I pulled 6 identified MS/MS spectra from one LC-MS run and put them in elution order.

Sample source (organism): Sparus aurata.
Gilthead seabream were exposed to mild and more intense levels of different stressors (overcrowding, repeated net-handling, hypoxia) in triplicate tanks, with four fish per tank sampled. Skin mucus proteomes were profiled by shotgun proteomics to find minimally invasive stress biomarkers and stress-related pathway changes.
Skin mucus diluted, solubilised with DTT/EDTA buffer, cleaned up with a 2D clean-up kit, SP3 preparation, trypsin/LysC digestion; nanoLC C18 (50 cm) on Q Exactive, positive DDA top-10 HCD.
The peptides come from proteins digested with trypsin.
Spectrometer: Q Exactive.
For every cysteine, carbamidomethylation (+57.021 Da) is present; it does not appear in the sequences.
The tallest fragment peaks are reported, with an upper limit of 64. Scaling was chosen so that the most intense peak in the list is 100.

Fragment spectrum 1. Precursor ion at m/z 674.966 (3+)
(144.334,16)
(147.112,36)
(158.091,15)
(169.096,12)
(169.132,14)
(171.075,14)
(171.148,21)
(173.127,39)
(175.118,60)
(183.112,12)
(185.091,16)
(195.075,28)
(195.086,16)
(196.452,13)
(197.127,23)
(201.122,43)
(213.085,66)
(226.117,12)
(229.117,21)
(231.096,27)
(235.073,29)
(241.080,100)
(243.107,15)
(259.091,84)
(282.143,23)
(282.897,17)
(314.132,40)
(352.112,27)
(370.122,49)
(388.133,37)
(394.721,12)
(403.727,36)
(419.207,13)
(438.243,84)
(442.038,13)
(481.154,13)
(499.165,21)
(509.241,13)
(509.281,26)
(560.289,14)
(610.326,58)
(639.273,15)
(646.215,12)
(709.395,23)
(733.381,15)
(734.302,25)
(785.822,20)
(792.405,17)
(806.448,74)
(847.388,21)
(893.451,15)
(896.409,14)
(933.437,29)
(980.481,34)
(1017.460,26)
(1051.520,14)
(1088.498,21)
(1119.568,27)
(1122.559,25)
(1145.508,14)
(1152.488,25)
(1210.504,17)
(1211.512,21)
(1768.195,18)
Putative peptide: EEEEEEEPDTPVTAPGHK
Estimated confidence: 0.99
Other contenders: none
Calculated monoisotopic mass: 2021.8702 Da
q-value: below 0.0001
Identified fragments: 147.112 y1, 438.243 y4, 509.281 y5, 610.326 y6, 709.395 y7, 806.448 y8, 403.727 y8++, 1119.568 y11, 560.289 y11++, 259.091 b2, 388.133 b3, 646.215 b5, 394.721 y8-H2O++, 241.080 b2-H2O, 370.122 b3-H2O, 499.165 b4-H2O, 231.096 a2, 169.096 int. AP, 169.132 int. PV-CO, 173.127 int. VT-CO, 183.112 int. VT-H2O, 185.091 int. PD-CO, 195.086 int. GH, 197.127 int. PV, 201.122 int. VT, 213.085 int. PD, 226.117 int. APG, 314.132 int. PDT

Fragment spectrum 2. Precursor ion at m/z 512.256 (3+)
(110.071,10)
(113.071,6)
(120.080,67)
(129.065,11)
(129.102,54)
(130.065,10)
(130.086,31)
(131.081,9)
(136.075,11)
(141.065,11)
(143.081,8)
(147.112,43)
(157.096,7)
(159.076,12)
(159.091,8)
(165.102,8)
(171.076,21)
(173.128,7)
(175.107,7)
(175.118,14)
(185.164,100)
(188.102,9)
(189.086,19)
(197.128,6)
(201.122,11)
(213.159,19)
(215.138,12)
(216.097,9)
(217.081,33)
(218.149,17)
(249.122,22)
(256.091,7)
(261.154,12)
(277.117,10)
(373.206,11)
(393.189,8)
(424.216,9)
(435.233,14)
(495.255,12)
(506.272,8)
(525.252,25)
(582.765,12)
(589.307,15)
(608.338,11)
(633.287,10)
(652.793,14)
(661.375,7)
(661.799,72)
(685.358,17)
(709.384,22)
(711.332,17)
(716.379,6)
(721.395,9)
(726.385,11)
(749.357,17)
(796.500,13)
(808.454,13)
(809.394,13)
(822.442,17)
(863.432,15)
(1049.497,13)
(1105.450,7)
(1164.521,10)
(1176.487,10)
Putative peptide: LVGTDGESDRTWAK
Estimated confidence: 0.99
Other contenders: none
Calculated monoisotopic mass: 1533.7423 Da
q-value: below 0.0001
Identified fragments: 147.112 y1, 218.149 y2, 661.375 y5, 863.432 y7, 1049.497 y9, 525.252 y9++, 1164.521 y10, 582.765 y10++, 633.287 y11++, 661.799 y12++, 711.332 y13++, 213.159 b2, 129.102 y1-H2O, 130.086 y1-NH3, 201.122 y2-NH3, 652.793 y12-H2O++, 185.164 a2, 159.091 imm(W)
Further peaks fit a co-eluting peptide: TDVTLAYNK [z=2] - 217.081 b2, 261.154 y2, 424.216 y3, 495.255 y4, 608.338 y5, 709.384 y6, 808.454 y7

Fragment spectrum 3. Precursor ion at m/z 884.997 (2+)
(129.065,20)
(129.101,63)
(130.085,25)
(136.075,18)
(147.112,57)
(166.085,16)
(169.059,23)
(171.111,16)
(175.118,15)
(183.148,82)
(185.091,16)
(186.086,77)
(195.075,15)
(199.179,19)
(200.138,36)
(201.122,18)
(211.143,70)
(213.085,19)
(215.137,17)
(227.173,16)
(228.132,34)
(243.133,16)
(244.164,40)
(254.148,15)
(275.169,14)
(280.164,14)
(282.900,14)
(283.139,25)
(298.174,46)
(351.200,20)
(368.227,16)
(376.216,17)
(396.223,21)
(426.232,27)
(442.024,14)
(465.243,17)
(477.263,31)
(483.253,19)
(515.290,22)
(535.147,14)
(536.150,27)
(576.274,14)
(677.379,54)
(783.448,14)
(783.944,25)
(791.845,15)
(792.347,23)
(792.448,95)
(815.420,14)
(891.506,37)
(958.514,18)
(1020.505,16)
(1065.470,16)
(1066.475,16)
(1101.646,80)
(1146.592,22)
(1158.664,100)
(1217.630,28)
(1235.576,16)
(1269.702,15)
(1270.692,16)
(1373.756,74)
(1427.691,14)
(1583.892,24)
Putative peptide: GQPLSQGPITLSLTTQK
Estimated confidence: 0.99
Other contenders: none
Calculated monoisotopic mass: 1767.9731 Da
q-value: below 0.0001
Identified fragments: 147.112 y1, 275.169 y2, 376.216 y3, 477.263 y4, 677.379 y6, 891.506 y8, 1101.646 y10, 1158.664 y11, 1373.756 y13, 1583.892 y15, 792.448 y15++, 186.086 b2, 283.139 b3, 396.223 b4, 483.253 b5, 129.101 y1-H2O, 130.085 y1-NH3, 1269.702 y12-NH3, 783.448 y15-H2O++, 783.944 y15-NH3++, 169.059 b2-NH3, 465.243 b5-H2O, 368.227 a4, 183.148 int. PL-CO, 201.122 int. LS, 211.143 int. PL, 215.137 int. IT, 280.164 int. PLS-H2O, 298.174 int. PLS, 426.232 int. QPLS

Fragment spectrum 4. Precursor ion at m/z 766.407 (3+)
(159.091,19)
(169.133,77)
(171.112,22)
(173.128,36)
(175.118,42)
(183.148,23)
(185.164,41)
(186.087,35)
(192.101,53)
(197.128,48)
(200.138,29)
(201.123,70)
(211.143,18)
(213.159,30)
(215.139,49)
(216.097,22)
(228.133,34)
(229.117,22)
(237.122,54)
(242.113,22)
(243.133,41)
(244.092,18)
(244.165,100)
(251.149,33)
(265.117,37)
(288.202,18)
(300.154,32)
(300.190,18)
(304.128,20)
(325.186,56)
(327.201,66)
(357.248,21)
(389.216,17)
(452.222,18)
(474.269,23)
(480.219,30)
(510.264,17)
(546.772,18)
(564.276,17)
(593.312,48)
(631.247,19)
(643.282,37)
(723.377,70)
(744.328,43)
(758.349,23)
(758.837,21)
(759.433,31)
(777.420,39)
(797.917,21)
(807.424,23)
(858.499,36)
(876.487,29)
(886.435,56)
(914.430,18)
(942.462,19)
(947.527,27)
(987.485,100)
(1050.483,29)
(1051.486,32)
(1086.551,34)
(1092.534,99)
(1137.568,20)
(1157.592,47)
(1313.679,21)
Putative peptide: YTPVQQGPLGVAVTYGGDHIPK
Estimated confidence: 0.90
Other contenders: none
Calculated monoisotopic mass: 2296.1852 Da
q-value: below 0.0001
Identified fragments: 244.165 y2, 357.248 y3, 723.377 y7, 886.435 y8, 987.485 y9, 1086.551 y10, 1157.592 y11, 1313.679 y13, 265.117 b2, 237.122 a2, 228.133 int. GVA, 325.186 int. PVQ, 327.201 int. GVAV, 510.264 int. PVQQG

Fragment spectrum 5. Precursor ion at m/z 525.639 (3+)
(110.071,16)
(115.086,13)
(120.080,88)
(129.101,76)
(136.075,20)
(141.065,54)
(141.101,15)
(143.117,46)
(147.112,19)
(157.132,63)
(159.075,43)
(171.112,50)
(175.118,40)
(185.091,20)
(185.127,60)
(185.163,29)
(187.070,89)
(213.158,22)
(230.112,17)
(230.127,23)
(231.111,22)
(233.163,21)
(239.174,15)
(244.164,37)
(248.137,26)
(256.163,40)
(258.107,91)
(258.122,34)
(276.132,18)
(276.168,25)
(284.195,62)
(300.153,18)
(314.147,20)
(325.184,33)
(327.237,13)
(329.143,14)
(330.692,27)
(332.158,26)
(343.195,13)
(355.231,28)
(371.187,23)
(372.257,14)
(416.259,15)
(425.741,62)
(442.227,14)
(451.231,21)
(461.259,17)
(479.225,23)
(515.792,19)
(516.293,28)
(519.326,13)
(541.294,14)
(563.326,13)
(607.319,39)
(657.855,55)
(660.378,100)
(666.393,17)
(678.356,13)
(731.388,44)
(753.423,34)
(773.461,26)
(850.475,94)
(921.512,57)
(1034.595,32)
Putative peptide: ADAIAVIAPSFFKPK
Estimated confidence: 0.99
Other contenders: none
Calculated monoisotopic mass: 1573.8868 Da
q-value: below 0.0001
Identified fragments: 147.112 y1, 244.164 y2, 372.257 y3, 519.326 y4, 666.393 y5, 753.423 y6, 850.475 y7, 425.741 y7++, 921.512 y8, 461.259 y8++, 1034.595 y9, 187.070 b2, 258.107 b3, 371.187 b4, 442.227 b5, 541.294 b6, 129.101 y1-H2O, 355.231 y3-NH3, 325.184 y5-NH3++, 657.855 b13-NH3++, 159.075 a2, 230.112 a3, 343.195 a4, 143.117 int. AV-CO, 157.132 int. AI-CO, 171.112 int. AV, 185.091 int. PS, 185.127 int. AI, 185.163 int. VI-CO, 213.158 int. VI, 256.163 int. AIA, 276.168 int. FK, 284.195 int. IAV, 300.153 int. DAI, 314.147 int. PSF-H2O, 332.158 int. PSF, 479.225 int. PSFF, 607.319 int. PSFFK, 120.080 imm(F)

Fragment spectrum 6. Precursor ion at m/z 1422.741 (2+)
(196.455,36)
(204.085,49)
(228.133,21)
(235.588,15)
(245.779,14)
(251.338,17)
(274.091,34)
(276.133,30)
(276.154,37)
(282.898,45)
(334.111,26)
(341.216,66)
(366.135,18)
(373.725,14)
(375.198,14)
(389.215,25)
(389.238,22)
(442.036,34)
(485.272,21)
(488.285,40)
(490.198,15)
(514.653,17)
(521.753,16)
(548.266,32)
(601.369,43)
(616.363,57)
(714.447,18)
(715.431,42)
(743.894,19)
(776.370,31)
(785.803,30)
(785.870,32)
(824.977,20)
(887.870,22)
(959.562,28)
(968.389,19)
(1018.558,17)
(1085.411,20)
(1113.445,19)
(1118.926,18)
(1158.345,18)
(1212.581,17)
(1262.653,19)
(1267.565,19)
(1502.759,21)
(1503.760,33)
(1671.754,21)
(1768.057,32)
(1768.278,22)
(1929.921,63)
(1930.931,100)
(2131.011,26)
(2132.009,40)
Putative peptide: LVQFLLSNPTNDGGQWDMLVNLIEK
Estimated confidence: 0.90
Other contenders: none
Calculated monoisotopic mass: 2843.4528 Da
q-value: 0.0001
Identified fragments: 276.154 y2, 389.238 y3, 616.363 y5, 715.431 y6, 959.562 y8, 1502.759 y13, 1929.921 y17, 2131.011 y19, 341.216 b3, 488.285 b4, 601.369 b5, 714.447 b6, 375.198 int. VQF, 389.215 int. QFL, 1503.760 y13 iso1, 1930.931 y17 iso1, 2132.009 y19 iso1